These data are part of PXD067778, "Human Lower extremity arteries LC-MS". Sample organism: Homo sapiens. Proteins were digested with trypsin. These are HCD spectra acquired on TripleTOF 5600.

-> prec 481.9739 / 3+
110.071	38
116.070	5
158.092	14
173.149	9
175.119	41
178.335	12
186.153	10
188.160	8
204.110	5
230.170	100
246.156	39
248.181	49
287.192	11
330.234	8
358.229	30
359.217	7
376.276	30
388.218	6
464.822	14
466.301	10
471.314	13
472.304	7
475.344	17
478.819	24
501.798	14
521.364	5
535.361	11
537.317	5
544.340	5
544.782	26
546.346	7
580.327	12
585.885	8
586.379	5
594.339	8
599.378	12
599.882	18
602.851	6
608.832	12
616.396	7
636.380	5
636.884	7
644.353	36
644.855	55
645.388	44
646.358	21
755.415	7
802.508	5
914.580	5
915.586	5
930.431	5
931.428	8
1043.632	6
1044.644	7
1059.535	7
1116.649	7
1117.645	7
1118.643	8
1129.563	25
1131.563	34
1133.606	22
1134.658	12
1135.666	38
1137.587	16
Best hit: (tmt)-QIQK(tmt)LEAR
Certainty: weak, 50%
Lower-ranked matches: (tmt)-QLQK(tmt)LEAR (weak, 50%)
Observed mass: 1442.900 Da
Fragment matches (best match):
175.119 y1
246.156 y2
358.229 b1
471.314 b2
599.378 b3
478.819 b4^2+
535.361 b5^2+
599.882 b6^2+
158.092 y1-NH3
330.234 a1
230.170 tag ion